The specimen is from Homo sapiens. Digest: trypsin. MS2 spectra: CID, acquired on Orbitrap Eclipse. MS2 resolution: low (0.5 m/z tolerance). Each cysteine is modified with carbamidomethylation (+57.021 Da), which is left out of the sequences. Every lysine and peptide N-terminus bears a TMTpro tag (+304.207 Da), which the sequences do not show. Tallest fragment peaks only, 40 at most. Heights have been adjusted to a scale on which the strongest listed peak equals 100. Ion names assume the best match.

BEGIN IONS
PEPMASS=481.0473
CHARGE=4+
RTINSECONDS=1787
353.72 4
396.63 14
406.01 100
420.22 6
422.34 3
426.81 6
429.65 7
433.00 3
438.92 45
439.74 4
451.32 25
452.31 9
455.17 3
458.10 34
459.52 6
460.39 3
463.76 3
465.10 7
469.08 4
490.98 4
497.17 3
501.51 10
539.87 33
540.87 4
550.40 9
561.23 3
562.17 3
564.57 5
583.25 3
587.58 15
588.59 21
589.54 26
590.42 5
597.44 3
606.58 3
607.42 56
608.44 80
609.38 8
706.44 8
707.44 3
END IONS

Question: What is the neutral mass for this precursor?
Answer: 1920.160 Da, from (m/z − 1.00728) × 4.

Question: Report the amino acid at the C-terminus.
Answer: K, lysine.

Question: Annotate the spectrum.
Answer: 451.32 y1 +K, 550.40 y2 +V, 607.42 y3 +G, 706.44 y4 +V, 353.72 y4 2+, 422.34 y5 2+ +H, 501.51 y8 3+ +KPE, 420.22 b1 +D, 539.87 b4 2+ +KPE, 608.44 b5 2+ +H, 406.01 b5 3+, 438.92 b6 3+ +V, 458.10 b7 3+ +G, 452.31 y1 M+1, 707.44 y4 M+1

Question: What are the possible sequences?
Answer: DKPEHVGVK [99%]

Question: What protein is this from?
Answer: Iron-sulfur cluster assembly 1 homolog, mitochondrial (ISCA1, Q9BUE6), residues 41 to 49.

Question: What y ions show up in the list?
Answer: y1, y2, y3, y4, y5 and y8.

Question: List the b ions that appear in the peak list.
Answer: b1, b4, b5, b6 and b7.